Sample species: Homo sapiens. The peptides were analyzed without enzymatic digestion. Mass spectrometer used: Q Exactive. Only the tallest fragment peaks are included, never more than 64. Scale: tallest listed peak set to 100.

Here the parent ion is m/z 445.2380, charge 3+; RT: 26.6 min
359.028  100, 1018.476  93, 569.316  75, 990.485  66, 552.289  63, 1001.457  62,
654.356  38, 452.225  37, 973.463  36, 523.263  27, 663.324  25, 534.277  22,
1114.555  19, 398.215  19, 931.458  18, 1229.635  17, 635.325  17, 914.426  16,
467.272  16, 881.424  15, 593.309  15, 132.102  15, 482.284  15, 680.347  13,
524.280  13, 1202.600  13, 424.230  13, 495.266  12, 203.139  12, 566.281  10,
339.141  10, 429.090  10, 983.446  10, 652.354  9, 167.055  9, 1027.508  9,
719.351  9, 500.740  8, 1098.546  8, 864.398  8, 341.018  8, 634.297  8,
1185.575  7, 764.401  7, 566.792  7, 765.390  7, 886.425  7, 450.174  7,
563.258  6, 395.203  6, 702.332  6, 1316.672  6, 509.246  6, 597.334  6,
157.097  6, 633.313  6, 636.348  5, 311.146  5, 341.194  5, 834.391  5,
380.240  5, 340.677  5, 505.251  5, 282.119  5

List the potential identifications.
SPRGPGQGSGHLAI
Match probability: 99%

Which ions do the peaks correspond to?
y1	132.102
a2	157.097
y2	203.139
SGH internal	282.119
GSGH internal	339.141
b7^2	340.677
b3	341.194
SGHL internal	395.203
b4	398.215
a5	467.272
b5	495.266
b11-H2O^2	500.740
b6-H2O	534.277
b6	552.289
b12^2	566.281
y12-NH3^2	566.792
y6	597.334
y7-H2O	636.348
a7	652.354
y7	654.356
b7-NH3	663.324
b7	680.347
b8-H2O	719.351
y8-H2O	764.401
y8-NH3	765.390
b10-NH3	864.398
b10	881.424
a11	990.485
b11-NH3	1001.457
b11	1018.476
b13-NH3	1185.575
b13	1202.600
y13-NH3	1229.635

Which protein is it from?
Arf-GAP with coiled-coil, ANK repeat and PH domain-containing protein 1 (ACAP1, Q15027), residues 371 to 384.

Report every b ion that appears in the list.
b3, b4, b5, b6, b7, b10, b11, b12 and b13.

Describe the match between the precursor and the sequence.
The expected m/z is 445.2372, making the error +1.7 ppm.

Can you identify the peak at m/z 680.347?
The ion at m/z 680.347 is b7, corresponding to the first 7 residues (SPRGPGQ), charge 1+.